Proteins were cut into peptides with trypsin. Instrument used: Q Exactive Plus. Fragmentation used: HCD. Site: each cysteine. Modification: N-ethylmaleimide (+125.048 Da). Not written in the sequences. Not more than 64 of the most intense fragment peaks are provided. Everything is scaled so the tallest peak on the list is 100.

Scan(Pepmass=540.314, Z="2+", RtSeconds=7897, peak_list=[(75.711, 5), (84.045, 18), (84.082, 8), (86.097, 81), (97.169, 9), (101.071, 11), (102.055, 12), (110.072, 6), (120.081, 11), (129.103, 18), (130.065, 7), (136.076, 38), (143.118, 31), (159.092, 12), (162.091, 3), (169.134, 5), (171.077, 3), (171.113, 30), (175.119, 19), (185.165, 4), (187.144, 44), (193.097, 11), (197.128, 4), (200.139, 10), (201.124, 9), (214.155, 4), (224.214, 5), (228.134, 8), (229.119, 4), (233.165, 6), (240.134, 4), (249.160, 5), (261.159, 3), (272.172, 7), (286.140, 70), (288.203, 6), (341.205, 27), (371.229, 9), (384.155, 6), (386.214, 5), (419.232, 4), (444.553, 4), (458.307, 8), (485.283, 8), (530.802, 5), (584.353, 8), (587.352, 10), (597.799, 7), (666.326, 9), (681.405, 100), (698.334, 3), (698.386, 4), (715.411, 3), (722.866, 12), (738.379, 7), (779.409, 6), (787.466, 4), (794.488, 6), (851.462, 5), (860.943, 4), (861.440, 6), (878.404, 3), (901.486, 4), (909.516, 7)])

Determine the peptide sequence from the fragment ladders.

The uncharged mass of the precursor at m/z 540.314 (2+) is 1078.613 Da.

Starting from water plus a proton (19.018), the y series reads from the C-terminus:
y1 175.119: +156.101 = R
y2 272.172: +97.053 = P
y3 386.214: +114.042 = N
y4 485.283: +99.069 = V
y5 584.353: +99.070 = V
y6 681.405: +97.052 = P
y7 794.488: +113.083 = L/I
y8 909.516: +115.028 = D
End of the y ladder to MH+: 170.10 = a gap that fits A + V, or G + L/I (order open)

The b ions, taken from the N-terminus, build up from a proton (1.007):
b2 171.113: +170.106 = a gap that fits A + V, or G + L/I (order open)
b3 286.140: +115.027 = D

From these steps alone: [170.106 Da]DLPVVNPR. Mass does not tell L from I, so L stands for either.

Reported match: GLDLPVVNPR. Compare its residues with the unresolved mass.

GL weighs 170.106, for the gap of 170.106.
Total: 1078.613 Da calculated, 1078.613 Da from the precursor.

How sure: very strong, 99%
Interpreted peaks: y(1) 175.12, y(2) 272.17, y(3) 386.21, y(4) 485.28, y(5) 584.35, y(6) 681.41, y(6)²⁺ 341.21, y(7) 794.49, y(8) 909.52, b(2) 171.11, b(3) 286.14, a(2) 143.12, int. PV-CO 169.13, int. PV 197.13, int. LD-CO 201.12, int. LD 229.12, L/I immonium 86.10
Probable co-eluting peptide: ESEEKLWQEGILR (3+), giving y(2) 288.20, y(4) 458.31, y(5) 587.35, y(6) 715.41, y(7) 901.49